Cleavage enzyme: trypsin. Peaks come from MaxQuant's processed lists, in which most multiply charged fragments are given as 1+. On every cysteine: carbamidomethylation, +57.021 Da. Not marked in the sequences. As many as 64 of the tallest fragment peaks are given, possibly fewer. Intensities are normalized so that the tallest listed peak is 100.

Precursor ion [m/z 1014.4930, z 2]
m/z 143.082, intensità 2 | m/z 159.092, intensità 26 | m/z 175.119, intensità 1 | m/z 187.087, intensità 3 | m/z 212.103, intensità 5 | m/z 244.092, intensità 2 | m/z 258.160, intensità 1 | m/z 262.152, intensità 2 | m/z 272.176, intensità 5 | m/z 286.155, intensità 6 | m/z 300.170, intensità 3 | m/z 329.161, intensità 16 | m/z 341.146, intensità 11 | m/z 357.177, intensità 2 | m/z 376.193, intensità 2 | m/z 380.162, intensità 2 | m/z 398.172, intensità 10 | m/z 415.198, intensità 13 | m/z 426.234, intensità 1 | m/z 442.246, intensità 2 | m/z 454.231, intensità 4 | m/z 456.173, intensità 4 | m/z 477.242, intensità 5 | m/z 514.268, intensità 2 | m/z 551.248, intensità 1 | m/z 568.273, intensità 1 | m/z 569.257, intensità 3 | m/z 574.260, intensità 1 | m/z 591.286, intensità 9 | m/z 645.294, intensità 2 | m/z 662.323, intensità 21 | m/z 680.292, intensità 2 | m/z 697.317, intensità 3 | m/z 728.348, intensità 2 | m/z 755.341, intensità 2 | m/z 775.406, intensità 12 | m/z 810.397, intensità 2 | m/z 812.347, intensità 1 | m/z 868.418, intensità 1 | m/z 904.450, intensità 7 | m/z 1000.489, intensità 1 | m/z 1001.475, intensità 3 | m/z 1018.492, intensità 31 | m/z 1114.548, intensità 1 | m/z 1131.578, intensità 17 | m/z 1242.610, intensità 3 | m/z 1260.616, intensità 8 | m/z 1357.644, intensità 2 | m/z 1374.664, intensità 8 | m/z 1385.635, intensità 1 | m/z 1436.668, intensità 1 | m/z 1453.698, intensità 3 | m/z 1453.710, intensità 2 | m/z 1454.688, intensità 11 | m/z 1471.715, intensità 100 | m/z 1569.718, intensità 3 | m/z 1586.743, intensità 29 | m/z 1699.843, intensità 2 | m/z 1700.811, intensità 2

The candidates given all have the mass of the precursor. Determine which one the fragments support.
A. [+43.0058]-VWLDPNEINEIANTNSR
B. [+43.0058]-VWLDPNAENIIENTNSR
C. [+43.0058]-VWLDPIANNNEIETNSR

Candidate A. Count the b and y ions that match: 18 for A, 13 for B and 11 for C.

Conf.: strong, 85%
Annotated peaks: 1471.715 y13; 1018.492 y9; 1586.743 y14; 159.092 immonium W; 662.323 y6; 1131.578 y10; 329.161 b2; 415.198 internal WLD; 775.406 y7; 1454.688 y13-NH3; 341.146 internal PNE; 591.286 y5; 1260.616 y11; 1374.664 y12; 904.450 y8; 272.176 internal WL-CO; 477.242 y4; 212.103 internal PN; 456.173 internal DPNE; 454.231 internal PNEI; 697.317 internal PNEINE; 1001.475 y9-NH3; 1569.718 y14-NH3; 1242.610 y11-H2O; 300.170 internal WL; 1453.698 y13-H2O; 376.193 y3; 357.177 internal NEI; 262.152 y2; 143.082 b1; 1699.843 y15; 244.092 internal NE; 1357.644 y12-NH3; 442.246 b3; 645.294 y6-NH3; 175.119 y1; 574.260 y5-NH3; 1114.548 y10-NH3; 568.273 internal PNEIN; 1000.489 y9-H2O